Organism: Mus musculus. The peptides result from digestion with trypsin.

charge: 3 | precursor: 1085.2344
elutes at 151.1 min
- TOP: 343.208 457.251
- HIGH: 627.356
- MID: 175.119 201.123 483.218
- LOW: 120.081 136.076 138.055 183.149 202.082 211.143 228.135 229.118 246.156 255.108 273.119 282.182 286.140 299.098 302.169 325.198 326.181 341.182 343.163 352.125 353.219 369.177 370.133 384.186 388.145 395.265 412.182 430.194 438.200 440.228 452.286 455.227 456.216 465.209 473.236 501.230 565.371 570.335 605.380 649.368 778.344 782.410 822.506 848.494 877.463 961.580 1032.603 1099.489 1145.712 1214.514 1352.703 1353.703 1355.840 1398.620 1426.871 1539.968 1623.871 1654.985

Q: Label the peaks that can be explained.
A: 175.119 (y1) | 246.156 (y2) | 343.208 (y3) | 457.251 (y4) | 570.335 (y5) | 627.356 (y6) | 778.344 (y7) | 1099.489 (y10) | 1214.514 (y11) | 1398.620 (y13) | 229.118 (b2) | 286.140 (b3) | 343.163 (b4) | 430.194 (b5) | 501.230 (b6) | 782.410 (b9) | 325.198 (y3-H2O) | 326.181 (y3-NH3) | 440.228 (y4-NH3) | 412.182 (b5-H2O) | 483.218 (b6-H2O) | 201.123 (a2) | 473.236 (a6) | 183.149 (int PL-CO) | 202.082 (int GGS) | 211.143 (int PL) | 228.135 (int IN) | 273.119 (int GGSA) | 282.182 (int APL) | 353.219 (int APLA) | 395.265 (int PLAI) | 452.286 (int PLAIG) | 565.371 (int PLAIGL) | 136.076 (Y immonium)

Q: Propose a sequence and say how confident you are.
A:
1) DLGGSAPLAIGLSVALGHLLAIDYTGC[+47.9847]GINPAR | fairly confident

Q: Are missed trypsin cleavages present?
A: No site was missed.

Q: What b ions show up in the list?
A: b2, b3, b4, b5, b6 and b9.

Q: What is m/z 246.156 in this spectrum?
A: m/z 246.156 is identified as y2, representing the last 2 residues (AR), charge 1+.

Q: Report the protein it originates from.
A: Aquaporin-1 (Aqp1, Q02013), residues 163 to 195.